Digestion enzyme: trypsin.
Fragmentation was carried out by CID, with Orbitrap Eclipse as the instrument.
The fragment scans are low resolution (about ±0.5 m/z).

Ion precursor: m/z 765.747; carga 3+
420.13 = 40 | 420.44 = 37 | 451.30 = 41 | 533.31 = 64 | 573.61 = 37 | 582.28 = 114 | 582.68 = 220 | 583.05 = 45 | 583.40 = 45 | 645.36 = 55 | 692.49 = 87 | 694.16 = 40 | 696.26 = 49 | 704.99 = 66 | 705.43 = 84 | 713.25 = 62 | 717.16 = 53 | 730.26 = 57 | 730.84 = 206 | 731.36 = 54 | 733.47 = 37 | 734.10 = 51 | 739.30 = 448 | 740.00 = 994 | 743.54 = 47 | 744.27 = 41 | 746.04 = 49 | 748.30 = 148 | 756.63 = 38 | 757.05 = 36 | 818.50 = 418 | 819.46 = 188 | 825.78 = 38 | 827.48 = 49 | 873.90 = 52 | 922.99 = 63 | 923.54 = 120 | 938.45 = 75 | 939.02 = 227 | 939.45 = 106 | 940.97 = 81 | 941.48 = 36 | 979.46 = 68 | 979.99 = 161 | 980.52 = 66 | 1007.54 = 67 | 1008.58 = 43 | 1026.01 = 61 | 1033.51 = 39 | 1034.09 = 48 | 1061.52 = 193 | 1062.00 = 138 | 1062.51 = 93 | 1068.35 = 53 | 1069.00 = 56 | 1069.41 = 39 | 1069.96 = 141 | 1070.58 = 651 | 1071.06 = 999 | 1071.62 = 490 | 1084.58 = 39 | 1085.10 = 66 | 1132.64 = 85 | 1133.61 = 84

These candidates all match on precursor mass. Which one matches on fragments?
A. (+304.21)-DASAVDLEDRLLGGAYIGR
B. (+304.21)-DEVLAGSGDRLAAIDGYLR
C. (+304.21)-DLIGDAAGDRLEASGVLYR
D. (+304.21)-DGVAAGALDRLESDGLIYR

C. Tally of matched b and y ions: 5 for A, 7 for B, 15 for C and 7 for D.

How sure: 0.99
Explained peaks:
- b1, 420.13
- y3, 451.30
- y10^2, 582.28
- b11-18^2, 692.49
- y14-17^2 or y14-18^2, 730.84
- y14^2, 739.30
- y7-17, 748.30
- b5, 818.50
- b5 M+1, 819.46
- b16^2, 922.99
- b17^2, 979.99
- y9, 1007.54
- y9 M+1, 1008.58
- b18^2, 1061.52
- b9, 1132.64